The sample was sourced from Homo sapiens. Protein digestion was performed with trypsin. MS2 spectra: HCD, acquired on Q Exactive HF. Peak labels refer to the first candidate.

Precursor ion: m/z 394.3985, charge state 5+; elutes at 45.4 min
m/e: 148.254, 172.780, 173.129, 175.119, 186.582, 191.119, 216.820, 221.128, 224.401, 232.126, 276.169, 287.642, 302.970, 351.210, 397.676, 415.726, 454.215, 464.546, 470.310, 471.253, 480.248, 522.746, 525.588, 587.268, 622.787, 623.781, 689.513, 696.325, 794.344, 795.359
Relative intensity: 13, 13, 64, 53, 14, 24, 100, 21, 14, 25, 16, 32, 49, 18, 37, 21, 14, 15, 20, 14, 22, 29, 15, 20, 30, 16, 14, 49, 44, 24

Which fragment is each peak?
{"175.12": "y1 +R", "232.13": "y3²⁺ +C(+57.02)K", "794.34": "y6 +SDE", "397.68": "y6²⁺", "454.22": "y7²⁺ +I", "522.75": "y8²⁺ +H", "587.27": "y9²⁺ +E", "622.79": "y10²⁺ +A", "696.33": "y11²⁺ +F", "464.55": "y11³⁺", "287.64": "y4-H2O²⁺", "221.13": "a2", "276.17": "internal-FK"}

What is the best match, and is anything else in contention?
1. TFKTVFAEHISDEC(+57.02)KR - 99%

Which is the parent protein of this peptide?
Large ribosomal subunit protein uL3 (RPL3, P39023), residues 101 to 116.